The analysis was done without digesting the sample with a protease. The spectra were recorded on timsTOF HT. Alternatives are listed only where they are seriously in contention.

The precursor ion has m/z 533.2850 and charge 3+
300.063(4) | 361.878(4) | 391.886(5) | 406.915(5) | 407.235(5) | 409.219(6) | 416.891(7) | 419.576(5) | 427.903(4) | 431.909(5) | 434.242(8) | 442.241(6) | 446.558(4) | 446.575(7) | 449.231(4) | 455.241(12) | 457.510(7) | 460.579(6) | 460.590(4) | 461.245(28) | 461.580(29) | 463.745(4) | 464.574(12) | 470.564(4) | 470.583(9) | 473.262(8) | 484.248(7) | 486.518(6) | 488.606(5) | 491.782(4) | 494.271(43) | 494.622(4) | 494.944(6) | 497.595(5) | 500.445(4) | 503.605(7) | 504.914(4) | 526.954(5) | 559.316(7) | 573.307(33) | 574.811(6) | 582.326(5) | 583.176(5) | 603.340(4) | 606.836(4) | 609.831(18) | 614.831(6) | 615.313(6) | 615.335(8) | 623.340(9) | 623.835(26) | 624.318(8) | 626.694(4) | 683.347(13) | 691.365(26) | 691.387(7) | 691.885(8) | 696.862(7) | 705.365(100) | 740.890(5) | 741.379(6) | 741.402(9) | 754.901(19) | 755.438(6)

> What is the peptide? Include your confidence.
RTPEDRKVYTYVA
ID confidence: 99%

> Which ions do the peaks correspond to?
442.241 (b7^2), 484.248 (b4), 491.782 (b8^2), 573.307 (b9^2), 614.831 (b10-18^2), 615.313 (b10-17^2), 615.335 (b10-18^2 isotope), 623.835 (b10^2), 705.365 (b11^2), 754.901 (b12^2)

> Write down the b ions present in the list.
b4, b7, b8, b9, b10, b11 and b12.

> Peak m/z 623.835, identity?
The identity of the m/z 623.835 peak is b10^2: the first 10 residues (RTPEDRKVYT), charge 2+.

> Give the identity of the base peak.
Identity of m/z 705.365: b11^2 - the first 11 residues (RTPEDRKVYTY), charge 2+.